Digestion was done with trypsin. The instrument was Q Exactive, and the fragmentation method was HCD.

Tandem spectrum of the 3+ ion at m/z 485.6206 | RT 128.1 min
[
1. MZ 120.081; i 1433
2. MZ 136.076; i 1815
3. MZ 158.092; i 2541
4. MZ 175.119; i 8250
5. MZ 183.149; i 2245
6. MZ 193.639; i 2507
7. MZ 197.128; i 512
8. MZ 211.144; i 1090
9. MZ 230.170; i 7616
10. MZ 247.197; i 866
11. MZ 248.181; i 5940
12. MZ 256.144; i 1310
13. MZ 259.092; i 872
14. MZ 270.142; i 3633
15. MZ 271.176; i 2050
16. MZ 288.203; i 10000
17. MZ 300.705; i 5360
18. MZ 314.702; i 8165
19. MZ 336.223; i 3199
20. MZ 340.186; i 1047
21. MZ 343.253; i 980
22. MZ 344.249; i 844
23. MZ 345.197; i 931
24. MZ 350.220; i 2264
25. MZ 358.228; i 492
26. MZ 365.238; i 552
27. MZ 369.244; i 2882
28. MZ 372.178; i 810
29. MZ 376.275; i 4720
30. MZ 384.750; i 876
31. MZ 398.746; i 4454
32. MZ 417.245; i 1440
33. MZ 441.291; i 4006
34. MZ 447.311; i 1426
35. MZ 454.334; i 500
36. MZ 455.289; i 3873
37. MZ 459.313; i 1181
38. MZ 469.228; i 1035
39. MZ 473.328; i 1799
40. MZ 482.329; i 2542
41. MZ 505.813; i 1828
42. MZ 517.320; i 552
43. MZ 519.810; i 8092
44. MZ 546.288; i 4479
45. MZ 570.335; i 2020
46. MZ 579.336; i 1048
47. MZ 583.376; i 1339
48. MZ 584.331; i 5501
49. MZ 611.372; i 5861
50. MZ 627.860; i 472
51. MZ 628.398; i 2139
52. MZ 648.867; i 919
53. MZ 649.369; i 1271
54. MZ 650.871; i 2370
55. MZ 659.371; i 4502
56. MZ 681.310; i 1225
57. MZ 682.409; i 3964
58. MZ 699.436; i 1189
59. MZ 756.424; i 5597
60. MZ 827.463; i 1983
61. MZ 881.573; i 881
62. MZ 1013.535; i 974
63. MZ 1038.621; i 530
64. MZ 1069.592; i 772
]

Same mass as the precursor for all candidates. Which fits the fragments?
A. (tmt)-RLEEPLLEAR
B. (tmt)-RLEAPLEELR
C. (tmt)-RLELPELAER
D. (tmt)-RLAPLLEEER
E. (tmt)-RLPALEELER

Which one? B, (tmt)-RLEAPLEELR.

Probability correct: 0.99
Assigned peaks:
- y2, 288.20
- y1, 175.12
- b3^2, 314.70
- b7^2, 519.81
- tag ion, 230.17
- b3-NH3, 611.37
- y6, 756.42
- b8^2, 584.33
- y5, 659.37
- y4, 546.29
- b5^2, 398.75
- b4-NH3, 682.41
- b6^2, 455.29
- b2-NH3, 482.33
- y1-NH3, 158.09
- b1^2, 193.64
- b4^2, 350.22
- int. PL-CO, 183.15
- b3, 628.40
- y2-NH3, 271.18
- y7, 827.46
- y3, 417.25
- b4, 699.44
- int. PL, 211.14
- int. PLE, 340.19
- int. PLEE, 469.23
- int. EE, 259.09
- int. LEE, 372.18
- y9, 1069.59
- b7, 1038.62